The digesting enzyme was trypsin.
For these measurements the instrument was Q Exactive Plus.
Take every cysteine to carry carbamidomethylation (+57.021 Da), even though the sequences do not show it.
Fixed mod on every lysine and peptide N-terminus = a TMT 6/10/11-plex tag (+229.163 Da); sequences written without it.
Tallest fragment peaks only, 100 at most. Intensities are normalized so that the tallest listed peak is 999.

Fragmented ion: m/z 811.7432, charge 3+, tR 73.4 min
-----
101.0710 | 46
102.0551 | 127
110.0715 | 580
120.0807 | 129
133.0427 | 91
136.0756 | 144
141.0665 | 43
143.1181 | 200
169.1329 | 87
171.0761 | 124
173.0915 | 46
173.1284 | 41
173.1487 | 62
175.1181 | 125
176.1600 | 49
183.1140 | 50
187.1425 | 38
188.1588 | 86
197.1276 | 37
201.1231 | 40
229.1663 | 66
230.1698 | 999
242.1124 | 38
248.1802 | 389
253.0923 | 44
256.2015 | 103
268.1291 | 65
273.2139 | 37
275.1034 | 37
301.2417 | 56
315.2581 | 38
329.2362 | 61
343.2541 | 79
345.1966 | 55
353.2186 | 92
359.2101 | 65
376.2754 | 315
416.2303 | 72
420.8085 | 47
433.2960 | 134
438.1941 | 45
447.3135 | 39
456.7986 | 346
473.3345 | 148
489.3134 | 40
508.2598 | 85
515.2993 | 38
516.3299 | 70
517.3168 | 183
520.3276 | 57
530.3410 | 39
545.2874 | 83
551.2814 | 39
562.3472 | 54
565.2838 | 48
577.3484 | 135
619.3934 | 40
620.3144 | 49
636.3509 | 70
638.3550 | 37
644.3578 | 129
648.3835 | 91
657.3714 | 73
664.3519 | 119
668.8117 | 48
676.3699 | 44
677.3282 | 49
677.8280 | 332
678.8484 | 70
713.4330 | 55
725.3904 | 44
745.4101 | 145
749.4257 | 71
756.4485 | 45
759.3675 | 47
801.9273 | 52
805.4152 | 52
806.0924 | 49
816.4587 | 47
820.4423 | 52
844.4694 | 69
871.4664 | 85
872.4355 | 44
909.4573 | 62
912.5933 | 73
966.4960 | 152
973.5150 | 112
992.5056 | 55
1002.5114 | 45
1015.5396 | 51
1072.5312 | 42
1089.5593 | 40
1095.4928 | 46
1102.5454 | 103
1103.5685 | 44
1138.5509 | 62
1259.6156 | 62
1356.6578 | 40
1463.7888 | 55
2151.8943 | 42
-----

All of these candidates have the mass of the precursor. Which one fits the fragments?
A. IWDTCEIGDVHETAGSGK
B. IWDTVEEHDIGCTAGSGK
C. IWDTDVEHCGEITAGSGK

B

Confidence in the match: firm
Identified fragments: imm(E) at 102.0551, imm(H) at 110.0715, imm(C(cam)) at 133.0427, whole tag at 230.1698, a1 at 315.2581, b1 at 343.2541, y1 at 376.2754, y2 at 433.2960, y3 at 520.3276, y4 at 577.3484, b8 2+ at 620.3144, b3 at 644.3578, y5 at 648.3835, b9-H2O 2+ at 668.8117, b9 2+ at 677.8280, b4 at 745.4101, y6 at 749.4257, b5 at 844.4694, y7 at 909.4573, y8 at 966.4960, b6 at 973.5150, b7 at 1102.5454